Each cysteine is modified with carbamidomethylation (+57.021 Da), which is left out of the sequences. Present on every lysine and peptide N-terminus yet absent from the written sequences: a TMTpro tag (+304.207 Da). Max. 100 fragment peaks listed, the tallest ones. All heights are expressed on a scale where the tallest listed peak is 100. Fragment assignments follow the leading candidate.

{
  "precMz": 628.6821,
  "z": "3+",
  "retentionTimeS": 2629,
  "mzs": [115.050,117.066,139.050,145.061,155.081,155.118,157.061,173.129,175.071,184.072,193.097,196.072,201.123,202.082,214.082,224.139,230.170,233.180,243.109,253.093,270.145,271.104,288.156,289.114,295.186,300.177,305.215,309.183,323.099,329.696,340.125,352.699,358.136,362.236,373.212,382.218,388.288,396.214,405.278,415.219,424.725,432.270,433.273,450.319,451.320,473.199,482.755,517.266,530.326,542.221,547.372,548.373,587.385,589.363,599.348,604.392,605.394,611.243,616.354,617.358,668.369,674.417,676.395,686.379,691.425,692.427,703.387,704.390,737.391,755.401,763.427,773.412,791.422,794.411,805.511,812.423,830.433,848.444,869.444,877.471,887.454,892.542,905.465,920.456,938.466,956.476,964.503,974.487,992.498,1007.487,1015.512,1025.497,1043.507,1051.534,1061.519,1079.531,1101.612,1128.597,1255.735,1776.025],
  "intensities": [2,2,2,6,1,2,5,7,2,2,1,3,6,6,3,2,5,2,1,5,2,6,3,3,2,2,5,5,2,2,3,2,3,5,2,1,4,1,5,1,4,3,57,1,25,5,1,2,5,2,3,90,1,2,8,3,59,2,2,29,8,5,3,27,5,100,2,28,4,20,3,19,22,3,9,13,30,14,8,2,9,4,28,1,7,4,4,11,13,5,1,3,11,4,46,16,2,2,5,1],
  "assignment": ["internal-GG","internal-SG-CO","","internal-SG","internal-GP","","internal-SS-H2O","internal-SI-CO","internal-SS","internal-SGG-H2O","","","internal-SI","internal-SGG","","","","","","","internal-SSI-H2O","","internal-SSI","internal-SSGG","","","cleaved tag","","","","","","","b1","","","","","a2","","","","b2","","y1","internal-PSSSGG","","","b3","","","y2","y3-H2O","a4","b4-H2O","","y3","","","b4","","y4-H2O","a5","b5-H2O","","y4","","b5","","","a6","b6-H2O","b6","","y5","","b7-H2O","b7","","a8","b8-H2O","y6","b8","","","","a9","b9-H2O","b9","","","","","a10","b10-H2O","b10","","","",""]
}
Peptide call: GAPSSSGGSSISGPK, probability 99%
Modifications: only the fixed ones; Precursor error: -0.0 ppm; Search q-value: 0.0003; Protein's organism: Rattus norvegicus; Order taken from the database: none

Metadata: The analysed material came from Rattus norvegicus. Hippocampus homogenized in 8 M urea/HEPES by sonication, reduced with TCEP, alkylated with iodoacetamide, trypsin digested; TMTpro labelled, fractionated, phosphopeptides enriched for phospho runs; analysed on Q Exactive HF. The sample: material: hippocampus; time: young adult (8 weeks old at start); tmt mix: ethanol gavage and water gavage rats; fraction: 4. Proteins were subjected to digestion with trypsin. Mass spectrometer: Q Exactive HF.